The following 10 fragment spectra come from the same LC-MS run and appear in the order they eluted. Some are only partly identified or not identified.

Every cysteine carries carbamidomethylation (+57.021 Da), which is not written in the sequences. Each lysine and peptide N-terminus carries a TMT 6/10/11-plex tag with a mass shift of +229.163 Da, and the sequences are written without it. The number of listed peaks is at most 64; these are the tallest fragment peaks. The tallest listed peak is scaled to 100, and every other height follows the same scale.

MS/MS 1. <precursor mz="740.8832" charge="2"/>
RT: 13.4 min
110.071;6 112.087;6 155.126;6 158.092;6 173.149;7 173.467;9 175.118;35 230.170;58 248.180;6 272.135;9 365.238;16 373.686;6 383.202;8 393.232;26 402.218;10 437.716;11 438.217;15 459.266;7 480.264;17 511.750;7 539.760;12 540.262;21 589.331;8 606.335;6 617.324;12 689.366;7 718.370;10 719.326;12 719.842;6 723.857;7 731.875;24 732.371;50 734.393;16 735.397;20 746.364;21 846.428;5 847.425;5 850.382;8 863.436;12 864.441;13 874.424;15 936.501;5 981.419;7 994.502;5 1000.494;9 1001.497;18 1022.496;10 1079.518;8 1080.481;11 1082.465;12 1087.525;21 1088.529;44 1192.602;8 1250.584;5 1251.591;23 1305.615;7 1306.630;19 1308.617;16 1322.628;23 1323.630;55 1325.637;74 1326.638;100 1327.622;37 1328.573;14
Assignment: YSHEQFGLNR with an M+1 precursor, 99%
Formula: C63[13C]4H99N18[15N]O19; Matched intensity: 44%; From protein: Transketolase (CTHT_0066780, G0SGL7)
Ions assigned: cleaved tag 230.170, y9 iso1 1088.529, y1 175.118, b1 393.232, b4 746.364, b7(2+) iso1 540.262, y9 1087.525, y6 iso1 735.397, y8 iso1 1001.497, b2 480.264, a1 365.238, y6 734.393, b5 874.424, b5(2+) iso1 438.217, y7 iso1 864.441, b7(2+) 539.760, b3 617.324, y7 863.436, b5(2+) 437.716, a4 718.370, y8 1000.494, y2-NH3 272.135, a3 589.331, y4 459.266, y5 606.335, imm(R-NH3) 112.087, y1-NH3 158.092, imm(H) 110.071, a5 iso1 847.425, a5 846.428

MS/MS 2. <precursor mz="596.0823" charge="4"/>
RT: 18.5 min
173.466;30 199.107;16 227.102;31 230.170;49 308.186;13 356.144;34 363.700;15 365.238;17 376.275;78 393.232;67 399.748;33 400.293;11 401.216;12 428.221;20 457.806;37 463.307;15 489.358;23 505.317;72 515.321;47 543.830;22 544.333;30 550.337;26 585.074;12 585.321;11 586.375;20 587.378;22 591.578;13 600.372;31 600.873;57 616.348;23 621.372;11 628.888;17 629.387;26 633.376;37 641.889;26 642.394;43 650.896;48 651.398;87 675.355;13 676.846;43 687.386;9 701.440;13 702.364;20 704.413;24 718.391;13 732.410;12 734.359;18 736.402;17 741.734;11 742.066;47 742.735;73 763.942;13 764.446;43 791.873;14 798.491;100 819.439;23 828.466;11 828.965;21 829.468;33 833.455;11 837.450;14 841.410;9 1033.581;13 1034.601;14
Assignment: KLVDDGLTPEEAQEK with a sodium ion in place of a proton (+21.982 Da); the site is not settled, 90%
From protein: Putative fatty acid binding protein (CTHT_0038410, G0S8K5)
Ions assigned: y1 376.275, y2 505.317, cleaved tag 230.170, b8(2+) 650.896, b5(2+) 515.321, y10(2+) 676.846, y3 633.376, b4(2+) 457.806, b7(2+) 600.372, b6(2+) iso1 544.333, b8-H2O(2+) 641.889, y4 704.413, y3-NH3 616.348, b6(2+) 543.830, y5(2+) 428.221, y11(2+) 734.359, y12(2+) 791.873, b10(2+) 763.942, parent-H2O(4+) 591.578, y3-H2O(2+) 308.186, b3(2+) 400.293, y13(2+) 841.410, y4-NH3 687.386

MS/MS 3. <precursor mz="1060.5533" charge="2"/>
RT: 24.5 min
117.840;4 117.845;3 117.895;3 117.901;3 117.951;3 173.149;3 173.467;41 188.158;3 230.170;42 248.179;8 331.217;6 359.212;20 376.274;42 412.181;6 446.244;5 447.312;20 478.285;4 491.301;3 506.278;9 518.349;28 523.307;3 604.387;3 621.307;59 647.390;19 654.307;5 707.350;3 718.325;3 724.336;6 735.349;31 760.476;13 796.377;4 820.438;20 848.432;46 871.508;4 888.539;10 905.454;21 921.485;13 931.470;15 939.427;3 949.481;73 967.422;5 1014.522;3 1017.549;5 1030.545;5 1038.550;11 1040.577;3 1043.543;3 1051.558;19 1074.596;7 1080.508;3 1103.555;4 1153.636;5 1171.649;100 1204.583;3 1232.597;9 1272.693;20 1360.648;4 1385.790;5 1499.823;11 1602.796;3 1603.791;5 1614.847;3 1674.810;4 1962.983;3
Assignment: EFDNLTPGEQLEAAK, 90%
Formula: C88[13C]8H152N20[15N]2O31; Matched intensity: 79%; From protein: Calcium-transporting ATPase (CTHT_0054200, G0SBN4)
Ions assigned: y9 1171.649, b6 949.481, b3 621.307, b5 848.432, y1 376.274, cleaved tag 230.170, b4 735.349, y3 518.349, a5 820.438, y2 447.312, y10 1272.693, b1 359.212, parent-H2O(2+) 1051.558, y4 647.390, b6-H2O 931.470, a6 921.485, y5 760.476, y12 1499.823, y6 888.539, b9 1232.597, b2 506.278, y8 1074.596, a1 331.217, int. PGEQ 412.181, y9-H2O 1153.636, y11 1385.790, int. PGEQLE 654.307, a2 478.285, b10 1360.648, y6-NH3 871.508, b8 1103.555, a4 707.350, y13 1614.847, b4-NH3 718.325

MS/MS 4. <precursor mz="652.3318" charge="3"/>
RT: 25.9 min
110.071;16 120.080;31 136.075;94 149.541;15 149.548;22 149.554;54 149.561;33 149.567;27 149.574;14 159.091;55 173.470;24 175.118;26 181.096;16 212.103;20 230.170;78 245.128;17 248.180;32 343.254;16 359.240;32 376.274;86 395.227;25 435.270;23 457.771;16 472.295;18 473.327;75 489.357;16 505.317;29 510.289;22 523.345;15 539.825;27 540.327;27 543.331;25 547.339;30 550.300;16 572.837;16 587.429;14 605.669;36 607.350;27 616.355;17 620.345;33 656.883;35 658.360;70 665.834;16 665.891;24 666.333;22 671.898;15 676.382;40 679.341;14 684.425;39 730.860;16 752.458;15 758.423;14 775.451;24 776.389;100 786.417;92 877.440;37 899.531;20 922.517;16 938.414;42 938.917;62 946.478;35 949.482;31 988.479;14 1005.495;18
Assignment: LEADQYQTPEDFIR with an M+1 precursor, 99%
Formula: C84[13C]4H133N20[15N]O29; Matched intensity: 35%; From protein: histone acetyltransferase (CTHT_0056600, G0SCB2)
Ions assigned: y6 776.389, imm(Y) 136.075, b5 786.417, cleaved tag 230.170, b4 658.360, y7 877.440, b6 949.482, imm(F) 120.080, y1 175.118, b3 543.331, y3 435.270, y8 1005.495, b2 472.295, b1 343.254, y4 550.300, y8-NH3 988.479, y5 679.341, a5 758.423

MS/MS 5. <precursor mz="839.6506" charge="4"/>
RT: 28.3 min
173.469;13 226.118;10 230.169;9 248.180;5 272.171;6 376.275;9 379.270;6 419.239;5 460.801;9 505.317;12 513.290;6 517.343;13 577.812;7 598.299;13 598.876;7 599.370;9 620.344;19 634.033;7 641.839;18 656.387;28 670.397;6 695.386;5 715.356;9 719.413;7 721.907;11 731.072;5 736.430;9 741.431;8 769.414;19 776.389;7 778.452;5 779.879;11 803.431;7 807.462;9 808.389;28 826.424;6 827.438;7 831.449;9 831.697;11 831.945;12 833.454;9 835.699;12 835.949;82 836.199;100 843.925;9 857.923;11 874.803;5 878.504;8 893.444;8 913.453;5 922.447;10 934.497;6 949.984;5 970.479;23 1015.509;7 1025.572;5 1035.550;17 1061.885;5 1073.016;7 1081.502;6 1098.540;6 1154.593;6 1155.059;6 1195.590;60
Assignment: ANALHAAFEQM(+15.99)EGVECGVPQGSMYLFPR with an M+1 precursor, 99%
Formula: C144[13C]4H225N38[15N]O44S3; Matched intensity: 35%; From protein: Glutamate pyruvate transaminase (CTHT_0044020, G0S8Z8)
Ions assigned: y10 1195.590, b13(2+) 808.389, y8 970.479, b10(2+) 641.839, y10(2+) 598.299, b14(2+) 857.923, b12(2+) 779.879, b15(2+) 922.447, b4 599.370, b11(2+) 715.356, b5 736.430, cleaved tag 230.169, b6 807.462, b7 878.504, b9(2+) 577.812, y6 826.424, y9-NH3 1081.502, y9 1098.540, y2 272.171, b8(2+) 513.290, y3 419.239, b8 1025.572, y7 913.453, y5 695.386

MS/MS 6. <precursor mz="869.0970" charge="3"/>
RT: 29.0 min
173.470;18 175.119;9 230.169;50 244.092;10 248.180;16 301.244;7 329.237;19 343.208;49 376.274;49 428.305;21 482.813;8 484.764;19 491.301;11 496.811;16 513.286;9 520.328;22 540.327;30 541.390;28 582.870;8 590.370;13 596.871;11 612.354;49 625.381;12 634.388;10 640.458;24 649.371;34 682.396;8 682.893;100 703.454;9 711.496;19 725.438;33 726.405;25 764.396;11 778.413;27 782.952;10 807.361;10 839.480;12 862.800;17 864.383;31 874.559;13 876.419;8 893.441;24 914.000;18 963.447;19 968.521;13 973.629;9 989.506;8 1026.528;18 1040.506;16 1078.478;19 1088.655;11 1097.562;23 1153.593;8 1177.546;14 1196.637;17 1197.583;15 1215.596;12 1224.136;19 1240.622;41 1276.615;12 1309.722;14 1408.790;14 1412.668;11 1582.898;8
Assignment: DPAVLNECSIVVDVGGEYDPAR with an M+1 precursor, 99%
Formula: C109[13C]4H179N28[15N]O39S; Matched intensity: 29%; From protein: Putative GAMM1 protein (CTHT_0046200, G0S9K4)
Ions assigned: cleaved tag 230.169, b4 612.354, y3 343.208, b5 725.438, y8 864.383, y9 963.447, y10 1078.478, b9-H2O 1197.583, y11 1177.546, b7 968.521, y12 1276.615, b6 839.480, b9 1215.596, y7 807.361, int. GGE 244.092, y1 175.119, b3 513.286

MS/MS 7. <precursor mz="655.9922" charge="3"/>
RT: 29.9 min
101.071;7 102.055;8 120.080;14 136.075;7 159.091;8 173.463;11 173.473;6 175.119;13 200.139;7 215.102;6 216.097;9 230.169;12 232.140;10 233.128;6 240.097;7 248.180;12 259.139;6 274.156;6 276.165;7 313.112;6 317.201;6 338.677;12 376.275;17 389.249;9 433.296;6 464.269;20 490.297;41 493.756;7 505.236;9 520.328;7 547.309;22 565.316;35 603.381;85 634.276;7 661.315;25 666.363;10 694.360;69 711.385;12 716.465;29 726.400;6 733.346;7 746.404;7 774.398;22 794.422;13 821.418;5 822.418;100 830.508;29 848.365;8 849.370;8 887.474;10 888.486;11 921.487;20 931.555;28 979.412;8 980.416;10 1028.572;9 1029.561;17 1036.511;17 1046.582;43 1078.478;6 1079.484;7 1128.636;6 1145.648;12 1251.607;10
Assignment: MADNILVMDVEGTDGR with an M+1 precursor, 90%
Formula: C78[13C]4H138N21[15N]O29S2; Matched intensity: 19%; From protein: GB1/RHD3-type G domain-containing protein (SEY1, G0RYQ1)
Ions assigned: b4 661.315, b5 774.398, y1 175.119, cleaved tag 230.169, y2 232.140, y9 iso1 980.416, b6 887.474, y5 505.236, y4-NH3(2+) 216.097, imm(E) 102.055, y8 iso1 849.370, y9 979.412, y8 848.365, y10 iso1 1079.484, y6 634.276, y7 733.346, a5 746.404, y10 1078.478

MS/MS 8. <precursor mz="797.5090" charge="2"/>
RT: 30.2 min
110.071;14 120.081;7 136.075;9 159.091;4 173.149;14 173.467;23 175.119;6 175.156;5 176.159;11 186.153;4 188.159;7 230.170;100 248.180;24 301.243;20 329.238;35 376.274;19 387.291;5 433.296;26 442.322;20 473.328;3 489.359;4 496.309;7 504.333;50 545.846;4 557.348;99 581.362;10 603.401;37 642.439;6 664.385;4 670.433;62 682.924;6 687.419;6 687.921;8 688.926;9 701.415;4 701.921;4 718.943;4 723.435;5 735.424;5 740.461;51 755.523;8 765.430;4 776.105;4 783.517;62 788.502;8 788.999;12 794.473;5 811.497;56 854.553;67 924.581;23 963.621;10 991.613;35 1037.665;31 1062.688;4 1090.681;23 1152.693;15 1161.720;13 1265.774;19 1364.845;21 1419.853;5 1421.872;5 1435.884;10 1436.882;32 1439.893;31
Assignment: not identified

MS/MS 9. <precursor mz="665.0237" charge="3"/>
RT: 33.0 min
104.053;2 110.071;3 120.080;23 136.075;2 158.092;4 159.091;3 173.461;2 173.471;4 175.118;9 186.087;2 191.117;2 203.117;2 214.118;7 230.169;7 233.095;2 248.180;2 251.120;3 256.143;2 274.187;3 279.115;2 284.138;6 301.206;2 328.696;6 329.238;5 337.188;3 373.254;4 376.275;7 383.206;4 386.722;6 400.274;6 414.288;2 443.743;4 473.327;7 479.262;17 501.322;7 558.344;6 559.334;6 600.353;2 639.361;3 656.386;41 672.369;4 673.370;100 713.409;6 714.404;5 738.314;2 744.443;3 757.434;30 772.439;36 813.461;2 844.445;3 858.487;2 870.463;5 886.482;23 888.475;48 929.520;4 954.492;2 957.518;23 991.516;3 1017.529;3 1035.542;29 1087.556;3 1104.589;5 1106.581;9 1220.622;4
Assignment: VATGDVNAFMTPWVVR with an M+1 precursor, 99%
Formula: C88[13C]4H143N22[15N]O24S; Matched intensity: 85%; From protein: Protein arginine N-methyltransferase (CTHT_0005770, G0RY83)
Ions assigned: b5 673.370, y7 888.475, y5 656.386, b6 772.439, y6 757.434, y8 1035.542, imm(F) 120.080, b7 886.482, b8 957.518, y9 1106.581, y1 175.118, cleaved tag 230.169, b3 501.322, int. VN 214.118, a3 473.327, b2 400.274, b4 558.344, y4 559.334, int. PW 284.138, y5(2+) 328.696, b1 329.238, y7-H2O 870.463, b9 1104.589, y1-NH3 158.092, int. PWV 383.206, y10 1220.622, y3 373.254, a8 929.520, b9-NH3 1087.556, y5-NH3 639.361, imm(W) 159.091, y2 274.187, a6 744.443, y8-H2O 1017.529, int. FM-CO 251.120, a7 858.487, int. PW-CO 256.143, imm(M) 104.053, int. NA 186.087, int. MT 233.095, int. FM 279.115

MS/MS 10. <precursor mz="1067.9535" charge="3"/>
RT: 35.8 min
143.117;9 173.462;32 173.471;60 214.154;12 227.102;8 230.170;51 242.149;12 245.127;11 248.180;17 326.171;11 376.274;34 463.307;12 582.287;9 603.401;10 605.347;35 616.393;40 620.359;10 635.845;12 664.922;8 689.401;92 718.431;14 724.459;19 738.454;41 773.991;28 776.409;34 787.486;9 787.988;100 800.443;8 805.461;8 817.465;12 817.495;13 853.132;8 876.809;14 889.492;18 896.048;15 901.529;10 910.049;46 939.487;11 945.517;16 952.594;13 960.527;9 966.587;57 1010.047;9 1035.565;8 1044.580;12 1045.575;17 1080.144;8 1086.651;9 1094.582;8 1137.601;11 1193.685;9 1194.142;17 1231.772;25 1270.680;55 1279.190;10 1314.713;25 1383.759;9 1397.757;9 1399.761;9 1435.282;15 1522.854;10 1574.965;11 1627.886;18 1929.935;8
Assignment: not identified

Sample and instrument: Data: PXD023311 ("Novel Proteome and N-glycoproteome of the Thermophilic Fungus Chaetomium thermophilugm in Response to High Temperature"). Organism: Thermochaetoides thermophila. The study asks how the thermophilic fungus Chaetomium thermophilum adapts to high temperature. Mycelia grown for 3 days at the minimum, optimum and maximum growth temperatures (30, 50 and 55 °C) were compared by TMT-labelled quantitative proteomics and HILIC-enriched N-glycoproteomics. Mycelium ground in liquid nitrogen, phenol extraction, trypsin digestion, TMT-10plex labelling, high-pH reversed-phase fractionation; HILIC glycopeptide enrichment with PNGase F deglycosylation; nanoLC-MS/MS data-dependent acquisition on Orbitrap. The protein sample was treated with trypsin for digestion. Spectra were acquired by HCD fragmentation; the instrument was Q Exactive Plus.